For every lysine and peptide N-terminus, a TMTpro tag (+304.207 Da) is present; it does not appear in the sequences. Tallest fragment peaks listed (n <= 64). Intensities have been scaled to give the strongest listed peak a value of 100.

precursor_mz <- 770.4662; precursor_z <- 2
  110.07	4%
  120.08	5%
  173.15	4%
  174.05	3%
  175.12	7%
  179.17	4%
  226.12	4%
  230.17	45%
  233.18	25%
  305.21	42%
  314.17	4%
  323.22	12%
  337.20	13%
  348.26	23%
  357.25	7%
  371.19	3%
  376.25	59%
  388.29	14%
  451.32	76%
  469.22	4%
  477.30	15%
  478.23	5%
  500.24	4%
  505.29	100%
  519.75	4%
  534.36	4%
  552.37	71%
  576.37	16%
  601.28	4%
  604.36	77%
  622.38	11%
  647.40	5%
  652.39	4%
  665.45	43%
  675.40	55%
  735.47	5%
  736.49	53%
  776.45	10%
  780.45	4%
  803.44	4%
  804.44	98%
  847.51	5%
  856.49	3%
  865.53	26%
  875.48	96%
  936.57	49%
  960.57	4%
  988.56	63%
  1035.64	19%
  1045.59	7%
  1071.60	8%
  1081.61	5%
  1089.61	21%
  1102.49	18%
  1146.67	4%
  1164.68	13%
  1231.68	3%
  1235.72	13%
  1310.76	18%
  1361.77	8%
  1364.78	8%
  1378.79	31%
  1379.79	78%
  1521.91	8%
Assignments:
305.21,tag ion
314.17,internal EAL
348.26,a1+
371.19,internal VAEA
376.25,b1+
451.32,y1+
477.30,a2+
505.29,b2+
534.36,y2-H2O+
552.37,y2+
576.37,a3+
604.36,b3+
647.40,a4+
665.45,y3+
675.40,b4+
736.49,y4+
776.45,a5+
804.44,b5+
865.53,y5+
875.48,b6+
936.57,y6+
960.57,a7+
988.56,b7+
1035.64,y7+
1071.60,b8-H2O+
1089.61,b8+
1146.67,y8-H2O+
1164.68,y8+
Call: AEVAEALTK (secure)
Modifications: only the fixed ones
Calculated monoisotopic mass: 1538.9165 Da
Precursor mass error: +0.9 ppm
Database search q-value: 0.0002
Protein match: Rootletin (Crocc, Q8CJ40)
Location: 705-713
Species: Mus musculus

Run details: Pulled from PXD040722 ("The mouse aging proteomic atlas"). The sample was prepared from Mus musculus. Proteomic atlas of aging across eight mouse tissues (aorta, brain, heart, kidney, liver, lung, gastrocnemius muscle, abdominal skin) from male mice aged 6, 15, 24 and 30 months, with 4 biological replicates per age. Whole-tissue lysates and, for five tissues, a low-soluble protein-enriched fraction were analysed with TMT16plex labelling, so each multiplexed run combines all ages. Sample details: strain: C57BL/6J; genotype: wild type; mixed in run: ages 6, 15, 24 and 30 months. Digestion was done with trypsin. For these measurements the instrument was Orbitrap Fusion Lumos.